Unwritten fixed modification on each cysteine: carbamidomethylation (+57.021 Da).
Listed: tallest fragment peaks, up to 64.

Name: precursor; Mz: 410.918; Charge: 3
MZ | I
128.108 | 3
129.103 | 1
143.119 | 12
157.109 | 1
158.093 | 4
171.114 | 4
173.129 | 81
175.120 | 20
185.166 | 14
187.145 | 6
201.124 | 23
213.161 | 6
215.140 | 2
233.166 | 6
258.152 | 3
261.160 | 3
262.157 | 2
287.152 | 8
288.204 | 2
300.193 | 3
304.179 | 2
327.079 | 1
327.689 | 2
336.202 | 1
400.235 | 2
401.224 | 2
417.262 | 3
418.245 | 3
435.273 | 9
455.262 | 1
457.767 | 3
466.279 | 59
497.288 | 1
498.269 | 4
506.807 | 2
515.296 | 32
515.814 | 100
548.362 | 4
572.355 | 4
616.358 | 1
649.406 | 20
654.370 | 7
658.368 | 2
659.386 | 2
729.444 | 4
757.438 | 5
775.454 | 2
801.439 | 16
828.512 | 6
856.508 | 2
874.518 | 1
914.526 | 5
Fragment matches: y1 +R = 175.120, y4 +GSV = 418.245, y5 +P = 515.296, y5++ = 258.152, y6++ +R = 336.202, y8++ +LF = 466.279, y9++ +V = 515.814, y10++ +L = 572.355, b2 +SL = 201.124, b3 +V = 300.193, y1-H2O = 157.109, y1-NH3 = 158.093, y4-H2O = 400.235, y5-H2O = 497.288, y5-NH3 = 498.269, y6-NH3 = 654.370, y6-NH3++ = 327.689, y7-NH3 = 801.439, y7-NH3++ = 401.224, y8-NH3 = 914.526, y8-NH3++ = 457.767, y9-H2O++ = 506.807, a2 = 173.129, internal LV-CO = 185.166, internal LV = 213.161, internal LF-CO = 233.166, internal LF = 261.160, internal FR = 304.179, internal LFR = 417.262
Possible peptides:
* SLVLFRPGSVR (99%)
Modified residues: none; Molecular formula: C56H95N17O14; Protein match: Limbic system-associated membrane protein (LSAMP, Q13449); Location: 302-312; Observed mass: 1229.732 Da; Peptide ends: one end was not made by the enzyme

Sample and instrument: Sample origin: Homo sapiens. Sample conditions: material: lens fiber cells; extract: urea-insoluble fraction. Cleaved with trypsin. Instrument: Q Exactive (fragmentation by HCD).